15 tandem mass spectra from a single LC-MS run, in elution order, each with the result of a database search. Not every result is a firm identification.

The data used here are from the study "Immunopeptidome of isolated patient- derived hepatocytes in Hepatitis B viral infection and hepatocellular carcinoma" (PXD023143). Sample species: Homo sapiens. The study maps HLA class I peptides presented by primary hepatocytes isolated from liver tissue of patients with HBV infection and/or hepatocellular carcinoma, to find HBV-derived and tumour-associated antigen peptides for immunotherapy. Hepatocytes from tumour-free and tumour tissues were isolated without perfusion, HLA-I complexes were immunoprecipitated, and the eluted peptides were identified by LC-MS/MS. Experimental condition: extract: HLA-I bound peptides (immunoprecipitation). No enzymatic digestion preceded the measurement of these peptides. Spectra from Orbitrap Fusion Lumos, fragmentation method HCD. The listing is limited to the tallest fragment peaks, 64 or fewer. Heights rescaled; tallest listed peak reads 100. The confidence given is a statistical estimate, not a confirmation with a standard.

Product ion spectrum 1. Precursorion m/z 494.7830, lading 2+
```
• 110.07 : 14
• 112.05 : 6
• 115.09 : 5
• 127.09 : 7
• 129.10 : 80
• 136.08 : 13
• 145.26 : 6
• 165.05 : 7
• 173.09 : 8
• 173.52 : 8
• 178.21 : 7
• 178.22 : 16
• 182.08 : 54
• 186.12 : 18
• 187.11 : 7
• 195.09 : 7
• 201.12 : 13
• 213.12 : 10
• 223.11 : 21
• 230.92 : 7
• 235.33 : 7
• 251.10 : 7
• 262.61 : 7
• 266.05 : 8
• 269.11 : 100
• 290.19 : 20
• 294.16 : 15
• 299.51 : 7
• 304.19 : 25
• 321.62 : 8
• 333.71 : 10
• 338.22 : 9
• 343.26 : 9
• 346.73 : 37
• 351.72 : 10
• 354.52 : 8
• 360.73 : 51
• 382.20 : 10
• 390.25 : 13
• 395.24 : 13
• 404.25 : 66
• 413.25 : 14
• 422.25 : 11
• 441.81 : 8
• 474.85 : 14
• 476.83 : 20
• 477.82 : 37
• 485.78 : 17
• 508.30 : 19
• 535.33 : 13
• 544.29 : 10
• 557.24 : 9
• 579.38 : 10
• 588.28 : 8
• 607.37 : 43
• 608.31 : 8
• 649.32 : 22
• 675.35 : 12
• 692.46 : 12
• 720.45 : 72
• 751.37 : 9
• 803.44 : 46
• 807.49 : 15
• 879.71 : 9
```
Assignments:
y1 182.08
y2 269.11
y3 382.20
y6 675.35
y7 803.44
b2 186.12
b5 508.30
b6 607.37
b6(2+) 304.19
b7 720.45
b7(2+) 360.73
b8 807.49
b8(2+) 404.25
y2-18 251.10
b7-18(2+) 351.72
b8-18(2+) 395.24
a7 692.46
p-18(2+) 485.78
internal GH 195.09
internal LS 201.12
internal GHV 294.16
internal KGHV 422.25
immonium H 110.07
immonium Y 136.08
Top hit: GKKGHVLSY
Estimated probability: 99%
Observed mass: 987.551 Da
Residues the ladder does not order: G1-K2, G4-H5

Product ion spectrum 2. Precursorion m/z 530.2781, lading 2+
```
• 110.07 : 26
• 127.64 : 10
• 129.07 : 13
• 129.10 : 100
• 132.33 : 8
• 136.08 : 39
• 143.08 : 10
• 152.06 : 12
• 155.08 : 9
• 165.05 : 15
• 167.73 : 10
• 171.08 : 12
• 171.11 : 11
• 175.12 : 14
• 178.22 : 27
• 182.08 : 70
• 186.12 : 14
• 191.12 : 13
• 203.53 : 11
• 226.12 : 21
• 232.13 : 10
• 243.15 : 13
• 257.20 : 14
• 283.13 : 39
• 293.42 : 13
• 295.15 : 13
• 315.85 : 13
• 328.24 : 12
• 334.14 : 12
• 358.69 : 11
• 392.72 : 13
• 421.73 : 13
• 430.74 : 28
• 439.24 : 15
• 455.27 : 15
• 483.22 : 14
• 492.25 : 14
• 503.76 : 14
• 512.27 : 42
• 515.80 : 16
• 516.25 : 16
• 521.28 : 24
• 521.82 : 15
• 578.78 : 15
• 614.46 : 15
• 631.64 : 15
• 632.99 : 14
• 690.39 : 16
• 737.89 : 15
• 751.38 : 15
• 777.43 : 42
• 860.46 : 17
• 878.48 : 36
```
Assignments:
y1 182.08
y2 283.13
b2 257.20
b3 328.24
b6 690.39
b7 777.43
b8 878.48
b8-18 860.46
b8-18(2+) 430.74
p-18(2+) 521.28
immonium Y 136.08
Top hit: KKAFSQSTY
Estimated probability: 99%
Observed mass: 1058.542 Da
Residues the ladder does not order: F4-Q6

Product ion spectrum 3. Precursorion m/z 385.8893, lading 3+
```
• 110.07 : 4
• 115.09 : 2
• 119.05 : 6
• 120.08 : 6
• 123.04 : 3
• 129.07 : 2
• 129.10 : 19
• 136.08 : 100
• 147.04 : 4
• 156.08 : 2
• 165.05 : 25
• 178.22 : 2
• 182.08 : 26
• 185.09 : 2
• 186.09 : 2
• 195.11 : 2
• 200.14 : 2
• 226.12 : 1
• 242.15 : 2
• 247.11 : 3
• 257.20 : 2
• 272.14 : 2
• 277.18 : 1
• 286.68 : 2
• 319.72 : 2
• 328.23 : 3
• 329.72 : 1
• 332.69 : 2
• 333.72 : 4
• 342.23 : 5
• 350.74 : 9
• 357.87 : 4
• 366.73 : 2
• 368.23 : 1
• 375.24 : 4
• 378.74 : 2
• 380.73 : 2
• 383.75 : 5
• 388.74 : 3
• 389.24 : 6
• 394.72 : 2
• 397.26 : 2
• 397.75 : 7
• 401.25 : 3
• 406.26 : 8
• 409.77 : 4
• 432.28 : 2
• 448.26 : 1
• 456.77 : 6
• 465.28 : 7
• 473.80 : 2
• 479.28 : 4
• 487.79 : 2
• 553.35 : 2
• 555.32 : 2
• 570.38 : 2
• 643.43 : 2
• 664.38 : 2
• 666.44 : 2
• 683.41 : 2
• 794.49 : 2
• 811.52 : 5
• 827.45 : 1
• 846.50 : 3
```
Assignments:
y1 182.08
b2 257.20
b2(2+) 129.10
b5 570.38
b6(2+) 342.23
b7 811.52
b7(2+) 406.26
b8(2+) 487.79
b5-17 553.35
b5-17(2+) 277.18
b6-17(2+) 333.72
b7-17 794.49
b7-18(2+) 397.26
b7-17(2+) 397.75
b8-17(2+) 479.28
internal AN 186.09
internal KA 200.14
internal LQ 242.15
internal KKA 328.23
immonium Y 136.08
Top hit: KKKANLQYY
Estimated probability: 99%
Observed mass: 1154.646 Da
Residues the ladder does not order: K3-N5

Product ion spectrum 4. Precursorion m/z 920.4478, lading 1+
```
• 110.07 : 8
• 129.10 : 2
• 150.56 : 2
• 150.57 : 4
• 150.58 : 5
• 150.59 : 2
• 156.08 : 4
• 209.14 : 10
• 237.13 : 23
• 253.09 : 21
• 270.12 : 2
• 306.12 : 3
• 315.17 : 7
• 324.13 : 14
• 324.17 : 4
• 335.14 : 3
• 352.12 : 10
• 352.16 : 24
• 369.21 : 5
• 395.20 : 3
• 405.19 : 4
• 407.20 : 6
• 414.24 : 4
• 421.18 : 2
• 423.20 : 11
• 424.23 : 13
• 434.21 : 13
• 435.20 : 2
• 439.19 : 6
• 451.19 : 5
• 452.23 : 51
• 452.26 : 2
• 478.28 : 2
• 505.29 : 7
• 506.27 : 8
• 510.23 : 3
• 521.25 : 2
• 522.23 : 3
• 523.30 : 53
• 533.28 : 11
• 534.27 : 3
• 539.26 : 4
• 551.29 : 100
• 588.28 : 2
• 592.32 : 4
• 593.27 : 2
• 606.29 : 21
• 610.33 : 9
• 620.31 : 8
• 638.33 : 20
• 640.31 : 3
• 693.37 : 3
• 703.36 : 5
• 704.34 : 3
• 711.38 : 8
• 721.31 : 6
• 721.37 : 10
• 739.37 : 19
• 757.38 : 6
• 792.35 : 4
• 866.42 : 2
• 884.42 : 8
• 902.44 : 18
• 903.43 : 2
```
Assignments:
y5 606.29
y6 721.31
y7 792.35
b3 315.17
b4 452.23
b5 551.29
b6 638.33
b7 739.37
y5-18 588.28
b4-18 434.21
b4-17 435.20
b5-18 533.28
b5-17 534.27
b6-18 620.31
a4 424.23
a5 523.30
a6 610.33
a7 711.38
p-18 902.44
p-17 903.43
internal HV-28 209.14
internal HV 237.13
internal DH 253.09
internal ADH 324.13
internal HVS 324.17
internal DHV 352.16
internal ADHV 423.20
internal DHVS 439.19
immonium H 110.07
Top hit: KADHVSTY
Estimated probability: 99%
Observed mass: 919.441 Da
Residues the ladder does not order: none

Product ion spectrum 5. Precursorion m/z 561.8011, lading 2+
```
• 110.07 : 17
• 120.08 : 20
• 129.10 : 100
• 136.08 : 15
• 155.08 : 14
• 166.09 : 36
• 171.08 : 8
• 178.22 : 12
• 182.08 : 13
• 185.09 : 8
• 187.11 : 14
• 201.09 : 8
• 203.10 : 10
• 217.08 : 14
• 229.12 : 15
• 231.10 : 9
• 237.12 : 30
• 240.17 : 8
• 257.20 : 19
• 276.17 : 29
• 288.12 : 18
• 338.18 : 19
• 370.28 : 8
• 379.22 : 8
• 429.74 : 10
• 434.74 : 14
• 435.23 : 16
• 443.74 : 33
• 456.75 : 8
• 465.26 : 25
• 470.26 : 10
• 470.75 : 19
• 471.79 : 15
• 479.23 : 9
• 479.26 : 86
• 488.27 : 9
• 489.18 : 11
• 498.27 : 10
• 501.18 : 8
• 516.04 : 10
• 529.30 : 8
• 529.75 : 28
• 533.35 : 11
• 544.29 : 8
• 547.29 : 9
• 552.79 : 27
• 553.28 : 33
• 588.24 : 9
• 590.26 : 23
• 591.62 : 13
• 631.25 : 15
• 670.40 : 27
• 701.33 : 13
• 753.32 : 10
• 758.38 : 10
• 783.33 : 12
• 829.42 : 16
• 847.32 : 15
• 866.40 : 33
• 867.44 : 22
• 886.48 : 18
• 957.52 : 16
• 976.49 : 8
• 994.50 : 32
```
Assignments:
y1 166.09
y2 237.12
y5 590.26
y6 753.32
y7 866.40
y8 994.50
b2 257.20
b3 370.28
b4 533.35
b5 670.40
b6(2+) 379.22
b7 886.48
b7(2+) 443.74
b8 957.52
b8(2+) 479.26
y8-18 976.49
b2-17 240.17
b7-18(2+) 434.74
b7-17(2+) 435.23
b8-18(2+) 470.26
b8-17(2+) 470.75
p-18(2+) 552.79
p-17(2+) 553.28
internal EA 201.09
internal SE 217.08
internal SEA 288.12
immonium H 110.07
immonium F 120.08
immonium Y 136.08
Top hit: KKLYHSEAF
Estimated probability: 99%
Observed mass: 1121.588 Da
Residues the ladder does not order: none

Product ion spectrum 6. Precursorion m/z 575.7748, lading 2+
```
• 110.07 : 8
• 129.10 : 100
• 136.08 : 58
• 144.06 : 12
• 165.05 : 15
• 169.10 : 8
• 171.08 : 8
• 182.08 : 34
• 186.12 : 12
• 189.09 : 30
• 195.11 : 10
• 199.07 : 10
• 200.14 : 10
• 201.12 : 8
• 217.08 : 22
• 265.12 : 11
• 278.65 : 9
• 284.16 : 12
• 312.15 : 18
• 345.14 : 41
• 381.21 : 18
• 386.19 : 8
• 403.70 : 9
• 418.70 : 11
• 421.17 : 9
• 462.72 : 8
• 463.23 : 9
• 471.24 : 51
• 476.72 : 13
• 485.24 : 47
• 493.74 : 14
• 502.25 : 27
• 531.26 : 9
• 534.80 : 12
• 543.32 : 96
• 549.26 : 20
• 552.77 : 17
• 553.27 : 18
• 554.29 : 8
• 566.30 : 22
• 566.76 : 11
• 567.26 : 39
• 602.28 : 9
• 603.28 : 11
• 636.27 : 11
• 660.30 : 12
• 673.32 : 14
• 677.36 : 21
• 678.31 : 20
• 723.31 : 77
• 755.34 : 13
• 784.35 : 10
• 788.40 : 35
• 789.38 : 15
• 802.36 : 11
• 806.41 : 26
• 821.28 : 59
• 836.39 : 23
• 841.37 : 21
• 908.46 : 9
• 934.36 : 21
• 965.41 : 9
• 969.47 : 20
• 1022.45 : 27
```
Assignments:
y1 182.08
y2 345.14
y4 602.28
y5 673.32
y6 802.36
y7 965.41
y8 1022.45
b2 186.12
b5 549.26
b6 677.36
b7 806.41
b7(2+) 403.70
b8 969.47
b8(2+) 485.24
y6-18 784.35
b2-17 169.10
b5-18 531.26
b7-18 788.40
b7-17 789.38
b8-17(2+) 476.72
p-18(2+) 566.76
p-17(2+) 567.26
internal GYEA 421.17
immonium Y 136.08
Top hit: KGYEAKEYY
Estimated probability: 99%
Observed mass: 1149.535 Da
Residues the ladder does not order: none

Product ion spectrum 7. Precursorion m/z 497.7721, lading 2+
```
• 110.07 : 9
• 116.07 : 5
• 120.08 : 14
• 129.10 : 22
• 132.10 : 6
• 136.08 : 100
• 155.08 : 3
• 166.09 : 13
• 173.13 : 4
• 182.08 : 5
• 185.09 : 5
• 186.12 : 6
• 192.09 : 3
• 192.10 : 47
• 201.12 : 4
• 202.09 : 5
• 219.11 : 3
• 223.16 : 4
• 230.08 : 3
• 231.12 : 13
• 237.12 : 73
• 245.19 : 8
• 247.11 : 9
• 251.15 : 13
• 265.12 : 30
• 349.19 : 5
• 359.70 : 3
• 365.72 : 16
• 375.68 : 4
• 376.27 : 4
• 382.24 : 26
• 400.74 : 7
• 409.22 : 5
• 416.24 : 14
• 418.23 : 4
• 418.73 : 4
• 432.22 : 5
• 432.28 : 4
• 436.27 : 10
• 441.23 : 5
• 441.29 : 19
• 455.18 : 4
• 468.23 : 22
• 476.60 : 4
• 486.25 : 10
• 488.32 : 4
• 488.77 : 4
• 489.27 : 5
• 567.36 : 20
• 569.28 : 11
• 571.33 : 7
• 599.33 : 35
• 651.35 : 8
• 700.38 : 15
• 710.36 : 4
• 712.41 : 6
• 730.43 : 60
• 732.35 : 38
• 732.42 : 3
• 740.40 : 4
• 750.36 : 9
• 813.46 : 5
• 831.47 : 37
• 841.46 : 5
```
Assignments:
y1 132.10
y2 245.19
y3 382.24
y5 567.36
y6 730.43
y6(2+) 365.72
y7 831.47
y7(2+) 416.24
b2 265.12
b6 750.36
b6(2+) 375.68
b7(2+) 432.22
y7-18 813.46
b2-18 247.11
b6-18 732.35
a2 237.12
p-18(2+) 488.77
internal GK 186.12
internal HI-28 223.16
internal HI 251.15
internal YGK 349.19
internal GKHI 436.27
internal YGKH 486.25
immonium H 110.07
immonium Y 136.08
p-18(2+) M+1 489.27
Top hit: YTYGKHIL
Estimated probability: 99%
Observed mass: 993.530 Da
Residues the ladder does not order: G4-K5

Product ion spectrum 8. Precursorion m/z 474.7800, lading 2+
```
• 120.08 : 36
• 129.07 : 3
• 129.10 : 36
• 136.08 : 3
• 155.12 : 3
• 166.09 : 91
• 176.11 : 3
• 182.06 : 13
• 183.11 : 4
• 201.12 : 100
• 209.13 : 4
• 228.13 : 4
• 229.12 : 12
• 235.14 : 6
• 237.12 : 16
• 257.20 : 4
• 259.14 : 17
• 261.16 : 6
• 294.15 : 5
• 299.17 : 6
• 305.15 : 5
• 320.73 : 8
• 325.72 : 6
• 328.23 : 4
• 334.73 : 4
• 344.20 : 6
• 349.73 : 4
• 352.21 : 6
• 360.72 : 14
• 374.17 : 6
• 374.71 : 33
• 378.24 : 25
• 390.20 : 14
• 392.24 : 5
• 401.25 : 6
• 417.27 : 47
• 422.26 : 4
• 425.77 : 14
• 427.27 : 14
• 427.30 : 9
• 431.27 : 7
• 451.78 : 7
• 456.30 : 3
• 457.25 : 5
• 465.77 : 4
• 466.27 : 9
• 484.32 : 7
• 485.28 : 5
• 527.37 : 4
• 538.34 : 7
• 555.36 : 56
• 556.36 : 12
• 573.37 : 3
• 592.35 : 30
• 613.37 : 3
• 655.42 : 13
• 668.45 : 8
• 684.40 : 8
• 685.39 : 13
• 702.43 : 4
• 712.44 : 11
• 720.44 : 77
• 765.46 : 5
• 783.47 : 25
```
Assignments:
y1 166.09
y2 237.12
y3 294.15
y6 592.35
y7 720.44
y7(2+) 360.72
y8(2+) 417.27
b2 229.12
b6 655.42
b7 712.44
b8 783.47
b8(2+) 392.24
y7-17(2+) 352.21
b5-18 538.34
b8-18 765.46
a2 201.12
p-18(2+) 465.77
p-17(2+) 466.27
internal GA 129.07
internal AVG 228.13
internal KK 257.20
internal AVGA 299.17
internal KKA 328.23
internal KKAV 427.30
immonium F 120.08
Top hit: DIKKAVGAF
Estimated probability: 99%
Observed mass: 947.545 Da
Residues the ladder does not order: K4-V6

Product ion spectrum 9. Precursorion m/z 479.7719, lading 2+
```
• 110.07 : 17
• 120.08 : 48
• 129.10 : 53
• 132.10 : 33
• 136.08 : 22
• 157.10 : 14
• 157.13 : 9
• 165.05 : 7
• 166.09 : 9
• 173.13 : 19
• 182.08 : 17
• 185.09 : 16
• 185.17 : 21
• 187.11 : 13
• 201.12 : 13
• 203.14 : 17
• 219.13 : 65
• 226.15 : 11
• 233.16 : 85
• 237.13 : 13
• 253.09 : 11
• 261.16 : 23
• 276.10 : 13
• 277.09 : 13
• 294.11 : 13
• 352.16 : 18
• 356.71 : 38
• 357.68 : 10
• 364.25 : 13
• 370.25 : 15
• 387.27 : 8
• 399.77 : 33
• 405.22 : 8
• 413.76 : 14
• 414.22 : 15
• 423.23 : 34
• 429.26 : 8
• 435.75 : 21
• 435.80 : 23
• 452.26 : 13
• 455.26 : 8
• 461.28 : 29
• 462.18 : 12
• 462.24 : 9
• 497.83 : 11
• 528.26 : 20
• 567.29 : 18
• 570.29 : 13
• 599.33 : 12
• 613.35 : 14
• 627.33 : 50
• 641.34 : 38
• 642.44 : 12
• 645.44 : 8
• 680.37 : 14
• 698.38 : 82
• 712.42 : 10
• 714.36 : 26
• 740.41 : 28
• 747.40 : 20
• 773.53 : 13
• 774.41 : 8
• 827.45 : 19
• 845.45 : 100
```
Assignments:
y1 132.10
y2 219.13
y4 455.26
y5 570.29
y6 698.38
y7 845.45
y7(2+) 423.23
b2 261.16
b5 641.34
b6 740.41
b7 827.45
b7(2+) 414.22
y2-18 201.12
y6-18 680.37
b7-18(2+) 405.22
a2 233.16
a5 613.35
a6 712.42
internal VS 187.11
internal HV 237.13
internal DH 253.09
internal DHV 352.16
internal FKDH 528.26
immonium H 110.07
immonium F 120.08
Top hit: IFKDHVSL
Estimated probability: 99%
Observed mass: 957.529 Da
Residues the ladder does not order: none

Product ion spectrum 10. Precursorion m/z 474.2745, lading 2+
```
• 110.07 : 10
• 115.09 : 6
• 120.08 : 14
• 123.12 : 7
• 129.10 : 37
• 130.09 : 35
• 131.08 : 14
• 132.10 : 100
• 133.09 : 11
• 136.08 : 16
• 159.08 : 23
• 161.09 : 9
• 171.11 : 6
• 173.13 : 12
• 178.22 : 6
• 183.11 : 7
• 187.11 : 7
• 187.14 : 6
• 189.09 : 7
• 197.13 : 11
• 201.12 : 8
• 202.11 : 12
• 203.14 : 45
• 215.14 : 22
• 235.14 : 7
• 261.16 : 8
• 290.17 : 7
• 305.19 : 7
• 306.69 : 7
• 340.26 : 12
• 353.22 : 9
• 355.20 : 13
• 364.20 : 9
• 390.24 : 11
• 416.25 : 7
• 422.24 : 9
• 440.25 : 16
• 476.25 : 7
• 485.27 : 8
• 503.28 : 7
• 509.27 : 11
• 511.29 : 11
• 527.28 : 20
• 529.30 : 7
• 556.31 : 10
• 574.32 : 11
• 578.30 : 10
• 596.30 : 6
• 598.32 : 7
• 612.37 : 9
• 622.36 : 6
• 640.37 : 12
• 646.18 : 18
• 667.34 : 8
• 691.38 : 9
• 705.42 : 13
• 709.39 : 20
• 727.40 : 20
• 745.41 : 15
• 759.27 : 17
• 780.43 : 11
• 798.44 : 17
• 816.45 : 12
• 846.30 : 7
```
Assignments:
y1 132.10
y2 203.14
y3 290.17
y7 705.42
b7 745.41
b8 816.45
b3-18 353.22
b4-18 440.25
b5-18 527.28
b6-18 640.37
b7-18 727.40
b7-18(2+) 364.20
b8-18 798.44
a2 215.14
internal LKSS 416.25
Top hit: ELKSSISAL
Estimated probability: 99%
Observed mass: 946.534 Da
Residues the ladder does not order: E1-L2, K3-I6

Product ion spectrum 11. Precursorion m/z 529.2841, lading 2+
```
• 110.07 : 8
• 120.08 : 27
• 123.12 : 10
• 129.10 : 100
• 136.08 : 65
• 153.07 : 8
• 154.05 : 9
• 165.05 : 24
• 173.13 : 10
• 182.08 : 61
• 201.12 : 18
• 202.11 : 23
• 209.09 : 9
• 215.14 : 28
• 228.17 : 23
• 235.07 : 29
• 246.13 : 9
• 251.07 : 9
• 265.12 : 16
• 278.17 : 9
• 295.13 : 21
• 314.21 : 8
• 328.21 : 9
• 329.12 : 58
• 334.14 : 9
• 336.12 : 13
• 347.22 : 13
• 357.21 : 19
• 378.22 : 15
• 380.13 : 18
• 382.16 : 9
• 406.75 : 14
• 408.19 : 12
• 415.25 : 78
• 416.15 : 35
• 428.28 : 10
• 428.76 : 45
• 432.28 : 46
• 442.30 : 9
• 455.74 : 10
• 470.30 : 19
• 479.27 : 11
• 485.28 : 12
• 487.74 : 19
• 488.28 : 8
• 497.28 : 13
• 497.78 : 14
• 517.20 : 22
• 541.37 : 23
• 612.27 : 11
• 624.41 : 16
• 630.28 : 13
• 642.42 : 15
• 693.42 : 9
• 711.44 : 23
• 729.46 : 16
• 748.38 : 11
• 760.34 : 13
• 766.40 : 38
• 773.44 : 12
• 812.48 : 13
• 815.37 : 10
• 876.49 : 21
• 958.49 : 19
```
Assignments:
y1 182.08
y2 329.12
y3 416.15
y4 517.20
y5 630.28
y8 958.49
b2 228.17
b4 428.28
b5 541.37
b6 642.42
b7 729.46
b8 876.49
y2-64 265.12
y5-18 612.27
y7-64 766.40
b6-18 624.41
b7-18 711.44
p-64(2+) 497.28
internal SLL 314.21
internal TSM(ox) 336.12
internal SLLT 415.25
internal KSLL 442.30
immonium Y 136.08
p-64(2+) M+1 497.78
Top hit: VKSLLTSM(ox)Y
Estimated probability: 99%
Observed mass: 1056.554 Da
Residues the ladder does not order: S3-L4

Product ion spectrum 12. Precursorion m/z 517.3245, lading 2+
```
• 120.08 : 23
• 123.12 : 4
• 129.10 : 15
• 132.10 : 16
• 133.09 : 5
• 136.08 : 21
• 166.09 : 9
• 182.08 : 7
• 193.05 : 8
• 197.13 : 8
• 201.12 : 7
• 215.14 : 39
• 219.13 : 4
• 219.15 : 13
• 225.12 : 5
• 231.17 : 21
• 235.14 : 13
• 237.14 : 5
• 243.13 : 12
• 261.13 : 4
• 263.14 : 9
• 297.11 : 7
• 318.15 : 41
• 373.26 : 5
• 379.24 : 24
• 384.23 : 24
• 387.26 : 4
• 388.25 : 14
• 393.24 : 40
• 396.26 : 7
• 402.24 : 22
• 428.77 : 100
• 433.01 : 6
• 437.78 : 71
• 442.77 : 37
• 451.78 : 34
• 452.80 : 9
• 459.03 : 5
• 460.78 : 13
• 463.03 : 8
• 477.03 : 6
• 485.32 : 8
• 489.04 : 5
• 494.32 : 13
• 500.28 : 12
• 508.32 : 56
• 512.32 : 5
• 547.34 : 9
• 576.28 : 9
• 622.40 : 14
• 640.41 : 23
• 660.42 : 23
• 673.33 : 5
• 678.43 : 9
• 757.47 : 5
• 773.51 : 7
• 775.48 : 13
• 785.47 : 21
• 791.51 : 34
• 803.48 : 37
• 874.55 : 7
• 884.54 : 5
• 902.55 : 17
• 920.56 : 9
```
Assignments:
y1 132.10
y2 231.17
y5 678.43
y6 791.51
y6(2+) 396.26
y7(2+) 452.80
b2 243.13
b4 512.32
b5 640.41
b6 803.48
b6(2+) 402.24
b7 902.55
b7(2+) 451.78
b2-18 225.12
b5-18 622.40
b6-18 785.47
b6-18(2+) 393.24
b7-18 884.54
b7-18(2+) 442.77
a2 215.14
a6 775.48
a7 874.55
p-18(2+) 508.32
internal YV-28 235.14
internal YV 263.14
internal RKYV 547.34
immonium Y 136.08
Top hit: EIIRKYVL
Estimated probability: 60%
Other possibilities: ELLRKYVL 35%
Observed mass: 1032.634 Da

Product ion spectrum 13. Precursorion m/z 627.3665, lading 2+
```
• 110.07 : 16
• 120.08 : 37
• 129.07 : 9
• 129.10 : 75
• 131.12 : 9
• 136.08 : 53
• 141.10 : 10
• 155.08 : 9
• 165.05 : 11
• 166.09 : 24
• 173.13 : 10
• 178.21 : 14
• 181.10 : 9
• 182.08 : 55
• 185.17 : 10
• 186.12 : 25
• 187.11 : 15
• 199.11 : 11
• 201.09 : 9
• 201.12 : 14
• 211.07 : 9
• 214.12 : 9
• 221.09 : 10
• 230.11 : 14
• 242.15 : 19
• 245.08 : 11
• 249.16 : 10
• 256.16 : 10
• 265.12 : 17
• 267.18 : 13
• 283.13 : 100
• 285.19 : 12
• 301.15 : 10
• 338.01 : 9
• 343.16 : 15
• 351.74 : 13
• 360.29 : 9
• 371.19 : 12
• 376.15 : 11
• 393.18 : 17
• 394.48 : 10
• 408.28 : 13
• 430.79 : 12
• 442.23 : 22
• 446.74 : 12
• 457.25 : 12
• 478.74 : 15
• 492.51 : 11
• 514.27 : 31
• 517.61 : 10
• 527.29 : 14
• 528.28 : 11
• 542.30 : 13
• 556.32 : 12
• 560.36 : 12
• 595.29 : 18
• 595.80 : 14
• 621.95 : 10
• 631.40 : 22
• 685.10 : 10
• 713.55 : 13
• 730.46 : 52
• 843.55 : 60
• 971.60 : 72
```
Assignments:
y1 182.08
y2 283.13
b2 186.12
b3 285.19
b5 560.36
b6 631.40
b7 730.46
b8 843.55
b9 971.60
y2-18 265.12
y3-18 393.18
b3-18 267.18
internal QT 230.11
internal LQ 242.15
immonium F 120.08
immonium Y 136.08
Top hit: GKVKFAVLQTY
Estimated probability: 99%
Observed mass: 1252.718 Da
Residues the ladder does not order: G1-K2, K4-F5

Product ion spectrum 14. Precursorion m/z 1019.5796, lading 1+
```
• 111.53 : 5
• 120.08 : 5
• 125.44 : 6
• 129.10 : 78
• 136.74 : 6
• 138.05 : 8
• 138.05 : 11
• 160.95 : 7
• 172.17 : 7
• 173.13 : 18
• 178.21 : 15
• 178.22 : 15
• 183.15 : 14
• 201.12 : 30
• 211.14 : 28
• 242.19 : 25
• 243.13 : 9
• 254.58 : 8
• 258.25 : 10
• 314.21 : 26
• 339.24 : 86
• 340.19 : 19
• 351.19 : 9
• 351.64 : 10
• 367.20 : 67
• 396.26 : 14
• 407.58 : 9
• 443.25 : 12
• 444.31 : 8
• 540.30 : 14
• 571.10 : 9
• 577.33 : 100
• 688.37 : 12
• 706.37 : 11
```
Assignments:
y3 367.20
y5 577.33
y6 706.37
b2 201.12
b3 314.21
b4 443.25
b5 540.30
y6-18 688.37
a2 173.13
internal PL-28 183.15
internal PL 211.14
internal LK 242.19
internal IE 243.13
internal PLK 339.24
internal IEP 340.19
internal PLKG 396.26
Top hit: TVIEPLKGY
Estimated probability: 99%
Observed mass: 1018.572 Da
Residues the ladder does not order: T1-V2, K7-Y9

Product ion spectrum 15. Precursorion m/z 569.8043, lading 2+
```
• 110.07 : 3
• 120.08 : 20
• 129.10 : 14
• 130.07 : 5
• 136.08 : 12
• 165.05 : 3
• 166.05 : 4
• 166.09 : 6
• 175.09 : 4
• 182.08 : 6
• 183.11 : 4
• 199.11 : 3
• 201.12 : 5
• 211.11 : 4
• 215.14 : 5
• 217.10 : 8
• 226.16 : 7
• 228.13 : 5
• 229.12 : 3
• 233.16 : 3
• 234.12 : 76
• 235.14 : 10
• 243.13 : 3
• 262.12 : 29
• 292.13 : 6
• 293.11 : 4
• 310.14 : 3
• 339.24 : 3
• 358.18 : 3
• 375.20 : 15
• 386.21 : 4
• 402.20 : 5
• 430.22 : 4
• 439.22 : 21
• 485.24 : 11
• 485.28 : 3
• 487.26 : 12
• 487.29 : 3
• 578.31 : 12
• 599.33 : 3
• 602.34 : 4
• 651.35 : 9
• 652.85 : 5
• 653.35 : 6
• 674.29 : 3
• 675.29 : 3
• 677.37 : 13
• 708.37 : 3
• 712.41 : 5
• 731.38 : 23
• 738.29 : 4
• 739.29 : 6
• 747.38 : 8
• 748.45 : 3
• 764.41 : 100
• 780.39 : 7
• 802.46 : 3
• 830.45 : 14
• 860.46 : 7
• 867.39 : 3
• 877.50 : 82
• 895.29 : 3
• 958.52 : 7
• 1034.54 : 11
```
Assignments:
y1 166.09
y4 578.31
y5 677.37
y6 764.41
y7 877.50
b2 262.12
b3 375.20
y6-17 747.38
y7-17 860.46
b3-17 358.18
a2 234.12
internal IS-18 183.11
internal IS 201.12
immonium F 120.08
Top hit: NFISVRQQF
Estimated probability: 99%
Observed mass: 1137.594 Da
Residues the ladder does not order: N1-F2, R6-Q8